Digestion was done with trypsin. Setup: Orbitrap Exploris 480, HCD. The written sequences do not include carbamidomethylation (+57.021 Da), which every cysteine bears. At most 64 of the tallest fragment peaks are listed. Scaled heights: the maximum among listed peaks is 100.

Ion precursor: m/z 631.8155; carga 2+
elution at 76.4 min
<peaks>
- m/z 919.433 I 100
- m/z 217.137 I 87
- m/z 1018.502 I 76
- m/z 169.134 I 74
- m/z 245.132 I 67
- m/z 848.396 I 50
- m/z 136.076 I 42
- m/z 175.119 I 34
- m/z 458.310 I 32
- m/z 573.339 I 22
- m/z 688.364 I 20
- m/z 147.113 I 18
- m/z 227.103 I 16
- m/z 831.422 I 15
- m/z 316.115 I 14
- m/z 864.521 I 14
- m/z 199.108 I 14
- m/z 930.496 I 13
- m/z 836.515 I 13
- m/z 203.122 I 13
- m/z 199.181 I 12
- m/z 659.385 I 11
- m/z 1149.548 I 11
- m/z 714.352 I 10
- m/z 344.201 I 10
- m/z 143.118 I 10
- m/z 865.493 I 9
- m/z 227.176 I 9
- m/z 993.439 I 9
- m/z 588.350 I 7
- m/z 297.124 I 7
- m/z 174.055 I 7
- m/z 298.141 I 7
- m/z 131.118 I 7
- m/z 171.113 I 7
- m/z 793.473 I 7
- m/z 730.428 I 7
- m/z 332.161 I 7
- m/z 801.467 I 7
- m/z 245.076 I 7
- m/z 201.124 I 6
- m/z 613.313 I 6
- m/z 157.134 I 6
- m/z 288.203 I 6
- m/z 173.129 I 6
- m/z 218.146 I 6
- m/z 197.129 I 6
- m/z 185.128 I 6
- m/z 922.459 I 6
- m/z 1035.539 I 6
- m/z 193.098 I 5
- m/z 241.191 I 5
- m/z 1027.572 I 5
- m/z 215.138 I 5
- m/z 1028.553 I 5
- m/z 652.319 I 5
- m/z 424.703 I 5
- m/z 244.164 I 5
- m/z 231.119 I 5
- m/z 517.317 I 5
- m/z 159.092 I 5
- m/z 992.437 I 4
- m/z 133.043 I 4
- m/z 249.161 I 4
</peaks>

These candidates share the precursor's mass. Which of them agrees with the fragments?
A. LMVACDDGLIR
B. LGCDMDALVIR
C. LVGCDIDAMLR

It is A, LMVACDDGLIR. Ion matches (b and y): 12 for A, 4 for B and 4 for C.

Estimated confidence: 0.99
Fragment annotation:
y1 +R: 175.119
y2 +I: 288.203
y4 +GL: 458.310
y5 +D: 573.339
y6 +D: 688.364
y7 +C: 848.396
y7++: 424.703
y8 +A: 919.433
y9 +V: 1018.502
y10 +M: 1149.548
b2 +LM: 245.132
b3 +V: 344.201
a2: 217.137
int VA-CO: 143.118
int VA: 171.113
int LI-CO: 199.181
int MV-CO: 203.122
int LI: 227.176
int MV: 231.119
C(cam) immonium: 133.043
Likely co-fragmented peptide: RPALLAGGGAPEAAAAASLAR, 3+, precursor 631.02. Ions: y6 588.350, y7 659.385, y8 730.428, b9 793.473